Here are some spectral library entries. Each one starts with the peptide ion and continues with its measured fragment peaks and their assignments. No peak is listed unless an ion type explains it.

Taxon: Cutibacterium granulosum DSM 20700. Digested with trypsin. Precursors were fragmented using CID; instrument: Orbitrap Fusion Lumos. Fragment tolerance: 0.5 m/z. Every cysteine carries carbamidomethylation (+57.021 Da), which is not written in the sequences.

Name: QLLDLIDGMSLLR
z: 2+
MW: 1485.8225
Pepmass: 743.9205
|| ProductMz || Height [%] || annotation ||
|| 242.1 || 3 || b2 ||
|| 288.1 || 4 || y2 ||
|| 338.2 || 4 || b3-17 ||
|| 355.3 || 11 || b3 ||
|| 401.4 || 7 || y3 ||
|| 452.3 || 4 || b4-18 ||
|| 453.2 || 21 || b4-17 ||
|| 454.2 || 3 || b4-17 M+1 ||
|| 470.2 || 5 || b4 ||
|| 488.3 || 26 || y4 ||
|| 489.2 || 5 || y4 M+1 ||
|| 555.4 || 2 || a5 ||
|| 565.4 || 3 || b5-18 ||
|| 566.3 || 28 || b5-17 ||
|| 567.2 || 6 || b5-17 M+1 ||
|| 583.4 || 10 || b5 ||
|| 619.4 || 5 || y5 ||
|| 620.4 || 3 || y5 M+1 ||
|| 676.4 || 29 || y6 ||
|| 677.4 || 9 || y6 M+1 ||
|| 679.4 || 17 || b6-17 ||
|| 680.4 || 7 || b6-17 M+1 ||
|| 696.5 || 10 || b6 ||
|| 697.5 || 6 || b6 M+1 ||
|| 735.2 || 100 || parent-18^2 ||
|| 791.5 || 81 || y7 ||
|| 792.5 || 15 || y7 M+1 ||
|| 811.6 || 5 || b7 ||
|| 904.6 || 41 || y8 ||
|| 905.5 || 9 || y8 M+1 ||
|| 1017.7 || 10 || y9 ||
|| 1018.7 || 4 || y9 M+1 ||
|| 1086.6 || 4 || b10 ||
|| 1132.7 || 18 || y10 ||
|| 1133.7 || 7 || y10 M+1 ||
|| 1245.8 || 13 || y11 ||
|| 1246.7 || 7 || y11 M+1 ||
|| 1295.8 || 2 || b12-17 ||
|| 1312.7 || 3 || b12 ||
$$$$
Posterior probability: 0.99

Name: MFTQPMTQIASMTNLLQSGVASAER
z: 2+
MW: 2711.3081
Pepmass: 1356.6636
|| ProductMz || Height [%] || annotation ||
|| 462.2 || 28 || y4 ||
|| 533.4 || 52 || y5 ||
|| 689.4 || 37 || y7 ||
|| 776.4 || 73 || y8 ||
|| 777.5 || 36 || y8 M+1 ||
|| 904.6 || 62 || y9 ||
|| 905.6 || 25 || y9 M+1 ||
|| 989.0 || 19 || y19^2 ||
|| 1017.6 || 70 || y10 ||
|| 1078.8 || 23 || b9 ||
|| 1130.7 || 40 || y11 ||
|| 1131.6 || 45 || b10-18 ||
|| 1149.5 || 24 || b10 ||
|| 1244.7 || 36 || y12 ||
|| 1245.6 || 31 || y12 M+1 ||
|| 1345.9 || 72 || y13 ||
|| 1346.8 || 53 || y13 M+1 ||
|| 1476.9 || 51 || y14 ||
|| 1477.7 || 37 || y14 M+1 ||
|| 1563.8 || 100 || y15 ||
|| 1564.9 || 96 || y15 M+1 ||
|| 1634.9 || 86 || y16 ||
|| 1635.9 || 72 || y16 M+1 ||
|| 1748.0 || 36 || y17 ||
|| 1792.0 || 22 || b16-17 ||
|| 1793.0 || 22 || b16-17 M+1 ||
|| 1808.9 || 29 || b16 ||
$$$$
Posterior probability: 0.99